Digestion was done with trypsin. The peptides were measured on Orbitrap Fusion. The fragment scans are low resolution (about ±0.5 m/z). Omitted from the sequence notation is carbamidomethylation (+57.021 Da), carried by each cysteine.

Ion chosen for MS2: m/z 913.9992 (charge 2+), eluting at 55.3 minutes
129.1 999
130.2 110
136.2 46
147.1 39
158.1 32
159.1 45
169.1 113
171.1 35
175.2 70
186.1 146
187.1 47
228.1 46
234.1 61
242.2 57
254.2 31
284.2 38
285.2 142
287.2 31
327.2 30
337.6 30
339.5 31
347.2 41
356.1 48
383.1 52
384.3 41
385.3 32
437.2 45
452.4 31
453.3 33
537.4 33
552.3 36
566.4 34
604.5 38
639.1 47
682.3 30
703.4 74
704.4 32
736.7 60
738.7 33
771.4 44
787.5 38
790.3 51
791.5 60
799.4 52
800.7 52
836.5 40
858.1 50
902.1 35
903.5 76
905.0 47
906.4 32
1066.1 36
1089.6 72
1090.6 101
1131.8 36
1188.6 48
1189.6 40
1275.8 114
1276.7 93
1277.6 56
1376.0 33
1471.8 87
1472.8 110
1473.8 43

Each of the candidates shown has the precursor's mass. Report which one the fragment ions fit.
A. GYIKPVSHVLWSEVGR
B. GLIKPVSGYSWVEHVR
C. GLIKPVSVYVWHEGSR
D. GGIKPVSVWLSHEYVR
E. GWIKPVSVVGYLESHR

D

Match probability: 0.99
Assignments:
175.2,y1 +R
437.2,y3 +YV
566.4,y4 +E
703.4,y5 +H
790.3,y6 +S
903.5,y7 +L
1089.6,y8 +W
1188.6,y9 +V
1275.8,y10 +S
1471.8,y12 +PV
228.1,b3 +GGI
356.1,b4 +K
453.3,b5 +P
552.3,b6 +V
158.1,y1-NH3
905.0,prec-H2O(2+)
136.2,imm(Y)
159.1,imm(W)
704.4,y5+i
1189.6,y9+i
1276.7,y10+i